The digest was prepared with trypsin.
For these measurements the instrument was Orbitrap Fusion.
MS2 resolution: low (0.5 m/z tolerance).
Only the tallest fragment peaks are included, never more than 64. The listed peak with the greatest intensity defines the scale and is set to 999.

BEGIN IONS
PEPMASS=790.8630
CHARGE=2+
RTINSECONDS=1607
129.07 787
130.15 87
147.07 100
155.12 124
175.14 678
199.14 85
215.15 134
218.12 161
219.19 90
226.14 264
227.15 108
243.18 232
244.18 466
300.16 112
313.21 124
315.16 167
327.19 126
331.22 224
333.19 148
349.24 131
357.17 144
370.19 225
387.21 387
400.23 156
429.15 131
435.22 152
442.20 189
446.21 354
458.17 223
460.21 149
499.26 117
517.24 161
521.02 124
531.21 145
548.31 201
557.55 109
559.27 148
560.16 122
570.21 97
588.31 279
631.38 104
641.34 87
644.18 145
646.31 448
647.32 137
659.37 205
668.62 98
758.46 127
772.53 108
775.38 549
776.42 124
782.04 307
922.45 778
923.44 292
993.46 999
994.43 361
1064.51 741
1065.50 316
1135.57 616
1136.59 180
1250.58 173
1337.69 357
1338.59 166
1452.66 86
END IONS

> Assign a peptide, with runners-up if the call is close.
KDSDAAAFESTAPDR (prob. 0.99)

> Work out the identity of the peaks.
175.14	y(1)
387.21	y(3)
458.17	y(4)
559.27	y(5)
646.31	y(6)
775.38	y(7)
922.45	y(8)
993.46	y(9)
1064.51	y(10)
1135.57	y(11)
1250.58	y(12)
1337.69	y(13)
1452.66	y(14)
244.18	b(2)
331.22	b(3)
446.21	b(4)
517.24	b(5)
588.31	b(6)
659.37	b(7)
370.19	y(3)-NH3
226.14	b(2)-H2O
313.21	b(3)-H2O
429.15	b(4)-NH3
499.26	b(5)-H2O
570.21	b(6)-H2O
641.34	b(7)-H2O
782.04	prec-H2O++
647.32	y(6) isotope
776.42	y(7) isotope
923.44	y(8) isotope
994.43	y(9) isotope
1065.50	y(10) isotope
1136.59	y(11) isotope
1338.59	y(13) isotope

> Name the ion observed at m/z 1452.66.
m/z 1452.66 corresponds to y(14), i.e. the last 14 residues (DSDAAAFESTAPDR), charge 1+.

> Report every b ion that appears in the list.
b2, b3, b4, b5, b6 and b7.

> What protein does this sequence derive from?
Short chain dehydrogenase (MSMEG_3426, A0QXU2), residues 34 to 48.